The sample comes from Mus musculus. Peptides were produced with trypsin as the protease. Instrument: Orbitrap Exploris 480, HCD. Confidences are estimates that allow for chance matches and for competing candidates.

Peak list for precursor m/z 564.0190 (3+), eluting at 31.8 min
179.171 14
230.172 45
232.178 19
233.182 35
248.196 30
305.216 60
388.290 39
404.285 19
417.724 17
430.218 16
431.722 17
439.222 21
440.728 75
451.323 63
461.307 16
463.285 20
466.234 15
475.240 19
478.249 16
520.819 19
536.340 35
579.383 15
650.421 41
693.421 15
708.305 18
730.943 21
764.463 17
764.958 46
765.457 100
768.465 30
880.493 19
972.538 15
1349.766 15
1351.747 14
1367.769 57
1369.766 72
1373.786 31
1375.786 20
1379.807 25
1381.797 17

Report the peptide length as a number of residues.
It contains 7 residues.

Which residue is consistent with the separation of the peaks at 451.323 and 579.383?
They sit 128.060 apart, and that matches glutamine (Q) (residue mass 128.059).

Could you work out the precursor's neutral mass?
Take the m/z, subtract 1.00728, multiply what remains by 3, and you get 1689.035 Da.

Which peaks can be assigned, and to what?
451.323: y1
579.383: y2
650.421: y3
520.819: b4++
305.216: tag ion

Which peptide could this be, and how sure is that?
[+304.2071]-SK[+304.2071]TDAQK[+304.2071] [98%]

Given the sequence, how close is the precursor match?
Calculation gives m/z 564.0154, hence an error of +6.4 ppm.

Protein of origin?
Matrin-3 (Matr3, Q8K310), residues 610 to 616; number of other genes with the same peptide: 1.

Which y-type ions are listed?
y1, y2 and y3.